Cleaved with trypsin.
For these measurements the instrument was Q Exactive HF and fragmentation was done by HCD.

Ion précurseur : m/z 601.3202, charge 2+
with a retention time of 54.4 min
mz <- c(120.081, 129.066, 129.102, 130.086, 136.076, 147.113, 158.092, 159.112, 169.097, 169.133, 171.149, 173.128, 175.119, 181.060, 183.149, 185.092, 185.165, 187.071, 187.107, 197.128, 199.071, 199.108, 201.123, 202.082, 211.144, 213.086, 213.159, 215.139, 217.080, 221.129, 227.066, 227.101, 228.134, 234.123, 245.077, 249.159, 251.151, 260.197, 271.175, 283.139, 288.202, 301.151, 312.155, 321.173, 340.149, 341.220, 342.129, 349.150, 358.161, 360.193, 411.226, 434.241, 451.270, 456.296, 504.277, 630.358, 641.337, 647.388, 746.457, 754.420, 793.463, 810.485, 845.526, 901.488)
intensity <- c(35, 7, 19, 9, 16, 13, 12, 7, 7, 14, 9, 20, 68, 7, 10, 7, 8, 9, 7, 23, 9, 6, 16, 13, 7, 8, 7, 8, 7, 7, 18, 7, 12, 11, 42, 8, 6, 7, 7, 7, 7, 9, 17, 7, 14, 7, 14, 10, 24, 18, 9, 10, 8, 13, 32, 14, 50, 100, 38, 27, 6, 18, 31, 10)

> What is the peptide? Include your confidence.
VSNFLHSLER - almost certain, 98%

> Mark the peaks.
imm F 120.081 | y1-NH3 158.092 | a2 159.112 | b2-H2O 169.097 | y1 175.119 | b2 187.107 | b3-H2O 283.139 | b3 301.151 | y5 2+ 321.173 | SNF internal 349.150 | y4 504.277 | y5 641.337 | y6 754.420 | y7 901.488

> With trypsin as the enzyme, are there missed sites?
Missed sites: 0.